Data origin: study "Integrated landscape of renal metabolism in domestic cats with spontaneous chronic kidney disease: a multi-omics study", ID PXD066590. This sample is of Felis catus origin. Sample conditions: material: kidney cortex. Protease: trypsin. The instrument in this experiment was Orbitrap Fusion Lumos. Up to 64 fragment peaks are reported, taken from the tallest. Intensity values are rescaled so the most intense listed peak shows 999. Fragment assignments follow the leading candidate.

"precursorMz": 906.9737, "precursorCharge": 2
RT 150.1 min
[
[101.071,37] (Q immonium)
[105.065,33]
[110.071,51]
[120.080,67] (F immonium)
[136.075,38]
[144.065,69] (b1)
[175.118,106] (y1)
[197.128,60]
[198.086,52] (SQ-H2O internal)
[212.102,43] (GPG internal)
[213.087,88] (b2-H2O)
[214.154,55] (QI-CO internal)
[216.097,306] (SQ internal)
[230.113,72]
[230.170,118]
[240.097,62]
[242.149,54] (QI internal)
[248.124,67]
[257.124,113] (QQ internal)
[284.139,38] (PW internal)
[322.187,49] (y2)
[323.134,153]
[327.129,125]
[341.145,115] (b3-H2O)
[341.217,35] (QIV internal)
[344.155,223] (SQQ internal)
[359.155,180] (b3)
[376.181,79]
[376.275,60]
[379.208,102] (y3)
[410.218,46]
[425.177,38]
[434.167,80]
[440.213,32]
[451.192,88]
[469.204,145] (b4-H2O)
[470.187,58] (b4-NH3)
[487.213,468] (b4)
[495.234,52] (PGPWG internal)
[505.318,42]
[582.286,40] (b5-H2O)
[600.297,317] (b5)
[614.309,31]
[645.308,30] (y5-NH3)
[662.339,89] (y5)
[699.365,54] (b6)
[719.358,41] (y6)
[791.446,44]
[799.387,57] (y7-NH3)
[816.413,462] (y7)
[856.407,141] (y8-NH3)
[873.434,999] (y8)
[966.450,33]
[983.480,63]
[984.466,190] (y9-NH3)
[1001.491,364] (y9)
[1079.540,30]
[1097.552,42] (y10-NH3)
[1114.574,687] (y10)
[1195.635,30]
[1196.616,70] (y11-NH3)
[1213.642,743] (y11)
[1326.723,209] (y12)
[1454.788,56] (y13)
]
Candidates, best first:
1. (ac)-TSQQIVLQGPGPWGFR (99%)
Mods: acetylation on the N-terminus
Formula: C83H125N23O23
Theoretical neutral mass: 1811.9319 Da
Precursor mass error: +0.5 ppm
Intensity explained: 83%
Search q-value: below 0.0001
Protein match: PDZ and LIM domain 1 (PDLIM1, A0ABI7XWP8)
Location: 36-51
Species: Felis catus
Observed mass: 1811.933 Da
Stretches of unproven order: S2-Q3, P12-W13